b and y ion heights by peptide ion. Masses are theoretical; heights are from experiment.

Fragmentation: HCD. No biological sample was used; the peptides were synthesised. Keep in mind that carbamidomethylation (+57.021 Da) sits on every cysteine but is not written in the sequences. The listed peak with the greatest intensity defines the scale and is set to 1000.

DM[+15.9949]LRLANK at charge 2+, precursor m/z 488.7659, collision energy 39
[147.113,1000] = y1;
[261.156,352] = y2;
[263.070,151] = b2;
[266.631,40] = b4++;
[301.193,40] = y5++;
[332.193,85] = y3;
[357.735,19] = y6++;
[358.692,43] = b6++;
[431.252,101] = y7++;
[445.277,80] = y4;
[532.255,190] = b4;
[601.378,140] = y5;
[645.339,84] = b5;
[714.462,213] = y6;
[716.376,259] = b6;
[830.419,115] = b7;
[861.497,32] = y7

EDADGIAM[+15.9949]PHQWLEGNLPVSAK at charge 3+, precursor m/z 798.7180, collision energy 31
[147.113,435] = y1;
[218.150,102] = y2;
[245.077,531] = b2;
[305.182,564] = y3;
[316.114,79] = b3;
[431.141,126] = b4;
[488.162,103] = b5;
[501.303,1000] = y5;
[601.246,53] = b6;
[607.332,83] = y11++;
[614.387,92] = y6;
[739.891,344] = y13++;
[785.452,335] = y8;
[788.418,881] = y14++;
[861.935,179] = y15++;
[897.454,859] = y16++;
[914.494,364] = y9;
[953.996,311] = y17++;
[982.507,389] = y18++;
[1027.578,359] = y10;
[1040.020,162] = y19++;
[1075.539,226] = y20++;
[1213.658,271] = y11;
[1341.716,143] = y12;
[1478.775,66] = y13;
[1575.828,144] = y14

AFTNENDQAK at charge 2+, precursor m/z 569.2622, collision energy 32
[147.113,225] = y1;
[218.150,141] = y2;
[219.113,451] = b2;
[320.160,80] = b3;
[346.208,139] = y3;
[461.235,187] = y4;
[575.278,330] = y5;
[704.321,389] = y6;
[818.364,598] = y7;
[919.412,1000] = y8;
[1066.480,28] = y9

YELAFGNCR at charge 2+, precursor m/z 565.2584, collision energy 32
[175.119,49] = y1;
[293.113,1000] = b2;
[327.145,73] = y5++;
[335.150,30] = y2;
[362.663,7] = y6++;
[406.197,202] = b3;
[419.205,17] = y7++;
[449.193,38] = y3;
[477.234,37] = b4;
[506.214,472] = y4;
[653.282,894] = y5;
[724.320,848] = y6;
[837.404,919] = y7;
[966.446,125] = y8

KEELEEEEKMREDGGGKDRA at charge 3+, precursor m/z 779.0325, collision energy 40
[246.156,605] = y2;
[258.145,150] = b2;
[361.183,70] = y3;
[387.187,122] = b3;
[530.760,47] = y10++;
[596.280,57] = y11++;
[603.321,42] = y6;
[660.328,1000] = y12++;
[660.342,1000] = y7;
[716.343,75] = b11++;
[724.849,186] = y13++;
[758.357,33] = b6;
[775.369,148] = y8;
[780.864,70] = b12++;
[789.370,254] = y14++;
[853.892,364] = y15++;
[887.399,64] = b7;
[904.412,95] = y9;
[918.413,440] = y16++;
[974.955,334] = y17++;
[1039.476,421] = y18++;
[1045.471,48] = b18++;
[1103.998,400] = y19++

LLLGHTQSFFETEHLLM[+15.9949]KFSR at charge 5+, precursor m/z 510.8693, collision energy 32
[175.119,109] = y1;
[227.175,422] = b2;
[262.151,140] = y2;
[269.161,33] = y4++;
[342.679,48] = y5++;
[349.864,42] = y8+++;
[399.221,62] = y6++;
[409.219,361] = y3;
[426.561,44] = y10+++;
[455.763,82] = y7++;
[518.598,120] = y12+++;
[524.292,454] = y8++;
[537.314,163] = y4;
[572.811,27] = b10++;
[588.813,168] = y9++;
[637.332,24] = b11++;
[639.337,655] = y10++;
[684.350,244] = y5;
[703.858,826] = y11++;
[718.686,42] = y17+++;
[737.693,105] = y18+++;
[775.388,99] = y19+++;
[777.393,1000] = y12++;
[797.434,254] = y6;
[820.907,38] = b14++;
[850.927,102] = y13++;
[894.443,141] = y14++;
[910.518,160] = y7;
[958.472,39] = y15++;
[1008.996,62] = y16++